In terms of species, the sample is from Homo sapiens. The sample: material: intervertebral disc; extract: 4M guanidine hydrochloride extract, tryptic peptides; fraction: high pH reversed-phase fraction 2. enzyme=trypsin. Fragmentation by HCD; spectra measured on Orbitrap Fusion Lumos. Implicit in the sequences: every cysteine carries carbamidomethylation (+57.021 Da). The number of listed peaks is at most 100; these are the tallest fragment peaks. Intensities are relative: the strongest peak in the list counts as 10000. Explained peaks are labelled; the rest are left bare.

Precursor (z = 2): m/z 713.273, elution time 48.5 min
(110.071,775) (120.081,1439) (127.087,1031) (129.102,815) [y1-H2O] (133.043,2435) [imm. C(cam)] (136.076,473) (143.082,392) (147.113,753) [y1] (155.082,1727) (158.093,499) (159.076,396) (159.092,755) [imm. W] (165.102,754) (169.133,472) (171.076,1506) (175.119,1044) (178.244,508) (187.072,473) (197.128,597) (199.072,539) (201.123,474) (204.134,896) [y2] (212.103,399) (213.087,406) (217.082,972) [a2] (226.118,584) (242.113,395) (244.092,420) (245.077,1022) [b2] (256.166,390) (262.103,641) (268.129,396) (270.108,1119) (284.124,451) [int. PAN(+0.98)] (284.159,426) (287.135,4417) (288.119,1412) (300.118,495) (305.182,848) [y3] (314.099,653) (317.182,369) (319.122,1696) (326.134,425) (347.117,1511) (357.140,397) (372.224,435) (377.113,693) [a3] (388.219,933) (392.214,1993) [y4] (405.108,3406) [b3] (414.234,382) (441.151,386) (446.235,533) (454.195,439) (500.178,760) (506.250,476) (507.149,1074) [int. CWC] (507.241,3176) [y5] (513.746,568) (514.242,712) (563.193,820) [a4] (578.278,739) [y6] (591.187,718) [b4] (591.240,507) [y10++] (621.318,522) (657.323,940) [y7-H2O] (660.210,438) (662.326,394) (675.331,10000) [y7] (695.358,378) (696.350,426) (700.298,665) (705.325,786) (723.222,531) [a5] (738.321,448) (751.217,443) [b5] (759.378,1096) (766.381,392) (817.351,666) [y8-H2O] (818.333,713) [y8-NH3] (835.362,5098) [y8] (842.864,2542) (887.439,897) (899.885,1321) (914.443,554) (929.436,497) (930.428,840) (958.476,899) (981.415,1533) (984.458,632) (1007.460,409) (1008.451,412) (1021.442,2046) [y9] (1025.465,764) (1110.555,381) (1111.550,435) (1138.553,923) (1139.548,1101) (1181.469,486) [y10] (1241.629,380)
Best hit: DECWCPAN(+0.98)STGK
Chance of being right: 99%
Calculated mass: 1424.5337 Da | Share of listed intensity explained: 44% | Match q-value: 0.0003 | From protein: Latent-transforming growth factor beta-binding protein 2 (LTBP2, Q14767) | Neutral mass: 1424.531 Da